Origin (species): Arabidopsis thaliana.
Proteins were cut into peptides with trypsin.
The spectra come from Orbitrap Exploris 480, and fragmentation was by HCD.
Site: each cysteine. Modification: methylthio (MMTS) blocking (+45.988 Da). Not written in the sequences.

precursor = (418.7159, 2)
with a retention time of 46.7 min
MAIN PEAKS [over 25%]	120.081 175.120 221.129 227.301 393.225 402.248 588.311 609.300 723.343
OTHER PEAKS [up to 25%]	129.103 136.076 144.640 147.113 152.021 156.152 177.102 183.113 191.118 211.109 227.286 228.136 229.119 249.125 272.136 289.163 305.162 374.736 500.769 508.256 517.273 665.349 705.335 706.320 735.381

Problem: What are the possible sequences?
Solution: TFADLNR [99%]

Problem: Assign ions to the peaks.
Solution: 175.120 is y1 | 289.163 is y2 | 402.248 is y3 | 517.273 is y4 | 588.311 is y5 | 735.381 is y6 | 249.125 is b2 | 272.136 is y2-NH3 | 221.129 is a2 | 228.136 is int. LN | 229.119 is int. DL | 120.081 is Imm-F

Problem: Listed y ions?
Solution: y1, y2, y3, y4, y5 and y6.